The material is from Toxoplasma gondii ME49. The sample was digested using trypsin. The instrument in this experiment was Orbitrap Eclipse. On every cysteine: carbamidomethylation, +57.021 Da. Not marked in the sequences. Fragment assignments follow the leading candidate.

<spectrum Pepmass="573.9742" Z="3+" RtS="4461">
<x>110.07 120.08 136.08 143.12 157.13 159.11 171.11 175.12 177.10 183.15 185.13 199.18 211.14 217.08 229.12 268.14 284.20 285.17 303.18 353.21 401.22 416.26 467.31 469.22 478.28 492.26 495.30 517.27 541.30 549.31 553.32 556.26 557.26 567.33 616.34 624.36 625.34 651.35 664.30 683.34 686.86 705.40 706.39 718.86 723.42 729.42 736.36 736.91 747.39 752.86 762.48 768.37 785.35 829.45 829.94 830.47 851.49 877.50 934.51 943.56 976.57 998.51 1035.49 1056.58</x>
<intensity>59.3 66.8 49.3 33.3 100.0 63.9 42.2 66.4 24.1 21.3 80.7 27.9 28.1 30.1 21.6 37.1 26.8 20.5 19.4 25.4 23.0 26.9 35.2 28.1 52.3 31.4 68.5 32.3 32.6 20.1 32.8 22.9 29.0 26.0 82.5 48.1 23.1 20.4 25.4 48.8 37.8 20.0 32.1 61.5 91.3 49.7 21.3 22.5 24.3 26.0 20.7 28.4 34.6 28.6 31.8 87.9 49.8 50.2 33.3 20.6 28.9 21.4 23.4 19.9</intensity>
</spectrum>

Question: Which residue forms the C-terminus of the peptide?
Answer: Arginine, R.

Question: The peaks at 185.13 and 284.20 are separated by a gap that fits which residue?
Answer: Delta = 99.07; match: valine (V) (residue mass 99.07).

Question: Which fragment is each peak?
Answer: imm(H) = 110.07, imm(F) = 120.08, imm(Y) = 136.08, a2 = 157.13, y1 = 175.12, b2 = 185.13, b3 = 284.20, y2-18 = 285.17, y2 = 303.18, y3 = 416.26, y4 = 553.32, y5 = 624.36, y11^2 = 683.34, y12-64^2 = 686.86, y12^2 = 718.86, y6 = 723.42, y7 = 851.49, y8 = 998.51

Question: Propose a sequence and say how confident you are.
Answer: ALVAGYFM(+15.99)QVAHLQR, confident, 99%